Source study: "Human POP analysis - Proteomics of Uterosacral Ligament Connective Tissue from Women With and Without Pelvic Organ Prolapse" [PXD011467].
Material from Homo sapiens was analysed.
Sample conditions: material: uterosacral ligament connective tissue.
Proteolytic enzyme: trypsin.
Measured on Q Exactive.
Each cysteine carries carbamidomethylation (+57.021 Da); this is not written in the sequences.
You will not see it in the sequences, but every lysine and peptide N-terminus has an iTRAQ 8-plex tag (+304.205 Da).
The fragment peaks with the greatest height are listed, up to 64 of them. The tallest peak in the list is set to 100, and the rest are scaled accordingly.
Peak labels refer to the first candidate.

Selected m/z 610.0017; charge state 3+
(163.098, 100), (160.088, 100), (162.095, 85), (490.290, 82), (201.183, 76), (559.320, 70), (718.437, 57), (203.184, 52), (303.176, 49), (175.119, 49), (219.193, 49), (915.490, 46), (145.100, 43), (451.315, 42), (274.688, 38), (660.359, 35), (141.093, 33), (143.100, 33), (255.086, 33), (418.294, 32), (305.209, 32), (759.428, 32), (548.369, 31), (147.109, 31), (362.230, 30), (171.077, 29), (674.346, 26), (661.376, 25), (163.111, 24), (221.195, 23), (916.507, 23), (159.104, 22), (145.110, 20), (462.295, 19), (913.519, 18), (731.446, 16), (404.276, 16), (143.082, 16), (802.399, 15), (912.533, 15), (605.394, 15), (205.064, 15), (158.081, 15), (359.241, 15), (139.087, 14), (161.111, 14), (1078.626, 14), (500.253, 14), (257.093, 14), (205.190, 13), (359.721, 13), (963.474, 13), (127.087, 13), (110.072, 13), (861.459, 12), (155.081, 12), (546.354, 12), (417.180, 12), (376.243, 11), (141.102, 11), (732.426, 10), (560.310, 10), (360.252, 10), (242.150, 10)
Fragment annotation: y1 +K at 451.315; y2 +P at 548.369; y2^2 at 274.688; y3 +G at 605.394; y4 +P(ox) at 718.437; y4^2 at 359.721; b1 +G at 362.230; b2 +Q at 490.290; b4 +P(ox)G at 660.359; b5 +V at 759.428; b7 +M(ox)G at 963.474; a2 at 462.295; internal P(ox)GVM(ox) at 417.180; whole tag at 305.209
Best candidate: GQP(ox)GVM(ox)GFP(ox)GPK
Estimated confidence: 75%